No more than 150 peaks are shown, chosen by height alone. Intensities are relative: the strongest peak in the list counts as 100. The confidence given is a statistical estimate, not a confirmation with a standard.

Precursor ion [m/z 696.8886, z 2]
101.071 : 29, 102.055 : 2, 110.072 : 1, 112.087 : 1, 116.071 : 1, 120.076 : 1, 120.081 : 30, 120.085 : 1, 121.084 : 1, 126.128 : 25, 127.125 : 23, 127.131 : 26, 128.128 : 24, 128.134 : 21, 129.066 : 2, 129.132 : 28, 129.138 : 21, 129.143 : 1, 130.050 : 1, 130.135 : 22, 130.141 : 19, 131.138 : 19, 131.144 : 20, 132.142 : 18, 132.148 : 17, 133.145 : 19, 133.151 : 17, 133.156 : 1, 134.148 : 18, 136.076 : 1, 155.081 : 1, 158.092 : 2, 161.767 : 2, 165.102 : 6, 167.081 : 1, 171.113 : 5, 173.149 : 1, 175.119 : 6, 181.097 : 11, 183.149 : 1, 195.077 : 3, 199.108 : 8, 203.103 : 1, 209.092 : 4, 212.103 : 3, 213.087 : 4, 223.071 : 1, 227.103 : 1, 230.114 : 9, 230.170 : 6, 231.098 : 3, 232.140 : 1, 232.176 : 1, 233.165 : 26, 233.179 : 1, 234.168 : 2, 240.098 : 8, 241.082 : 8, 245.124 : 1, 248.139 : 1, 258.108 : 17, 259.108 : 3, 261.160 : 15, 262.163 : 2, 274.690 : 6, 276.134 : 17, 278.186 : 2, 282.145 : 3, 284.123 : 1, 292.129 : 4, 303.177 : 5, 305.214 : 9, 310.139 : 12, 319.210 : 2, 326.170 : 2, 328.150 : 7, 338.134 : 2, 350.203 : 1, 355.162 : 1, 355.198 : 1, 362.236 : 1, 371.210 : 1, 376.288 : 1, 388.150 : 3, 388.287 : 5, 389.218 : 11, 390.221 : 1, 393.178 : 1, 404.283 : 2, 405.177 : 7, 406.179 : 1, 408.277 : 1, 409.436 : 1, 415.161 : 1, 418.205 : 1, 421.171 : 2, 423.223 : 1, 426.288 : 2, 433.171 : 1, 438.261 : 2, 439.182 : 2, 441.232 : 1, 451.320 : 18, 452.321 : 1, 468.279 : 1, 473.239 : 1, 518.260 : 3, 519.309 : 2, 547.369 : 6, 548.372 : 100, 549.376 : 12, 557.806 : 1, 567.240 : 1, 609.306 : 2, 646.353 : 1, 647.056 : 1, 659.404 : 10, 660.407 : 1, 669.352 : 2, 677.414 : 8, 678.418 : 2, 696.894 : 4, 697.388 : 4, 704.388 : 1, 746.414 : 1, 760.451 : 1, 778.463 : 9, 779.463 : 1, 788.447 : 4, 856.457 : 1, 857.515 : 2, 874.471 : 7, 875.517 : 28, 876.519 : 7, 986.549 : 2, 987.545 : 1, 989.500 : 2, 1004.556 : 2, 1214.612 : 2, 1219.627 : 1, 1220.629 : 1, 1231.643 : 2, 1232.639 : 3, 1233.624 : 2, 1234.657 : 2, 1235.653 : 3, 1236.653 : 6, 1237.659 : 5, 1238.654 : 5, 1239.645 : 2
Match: IFQEPTEPK(+304.21)
Conf.: 0.99
Mods: a TMTpro tag on K9 | Bonds covered: 7 of 8 | Protein: Ribonucleoside-diphosphate reductase subunit M2 (RRM2, P31350) | Location: 51-59 | Taxon: Homo sapiens | Measured neutral mass: 1391.763 Da | Residues the ladder does not order: I1-F2
Annotated peaks: y1 = 451.320, y2 = 548.372, y3 = 677.414, y4 = 778.463, y5 = 875.517, y5^2 = 438.261, y6 = 1004.556, b2 = 261.160, b3 = 389.218, b4 = 518.260, y3-H2O = 659.404, y4-H2O = 760.451, y6-H2O = 986.549, y7-H2O^2 = 557.806, b3-H2O = 371.210, a2 = 233.165, int. PT-CO = 171.113, int. PT-H2O = 181.097, int. PT = 199.108, int. TE-CO = 203.103, int. EP-H2O = 209.092, int. TE-H2O = 213.087, int. EP = 227.103, int. QE-CO = 230.114, int. TE = 231.098, int. QE-H2O = 240.098, int. FQ-CO = 248.139, int. QE = 258.108, int. FQ = 276.134, int. EPT-H2O = 310.139, int. EPT = 328.150, int. QEP = 355.162, int. FQE = 405.177, immonium Q = 101.071, immonium E = 102.055, immonium F = 120.081, whole tag = 305.214, tag reporter = 126.128, tag reporter = 127.125, tag reporter = 127.131, tag reporter = 128.128, tag reporter = 128.134, tag reporter = 129.132, tag reporter = 129.138, tag reporter = 129.143, tag reporter = 130.135, tag reporter = 130.141, tag reporter = 131.138, tag reporter = 131.144, tag reporter = 132.142, tag reporter = 132.148, tag reporter = 133.145, tag reporter = 133.151, tag reporter = 133.156, tag reporter = 134.148, immonium F+i = 121.084, a2+i = 234.168, b2+i = 262.163, b3+i = 390.221, int. FQE+i = 406.179, y1+i = 452.321, y2+i = 549.376, y3-H2O+i = 660.407, y3+i = 678.418, y4+i = 779.463, y5+i = 876.519, y6-H2O+i = 987.545

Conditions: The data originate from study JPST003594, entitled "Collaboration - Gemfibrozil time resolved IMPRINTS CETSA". Organism of origin: Homo sapiens. Sample details: strain: PC3; fraction: 5. Enzyme: trypsin. Precursors were fragmented using HCD; instrument: Q Exactive.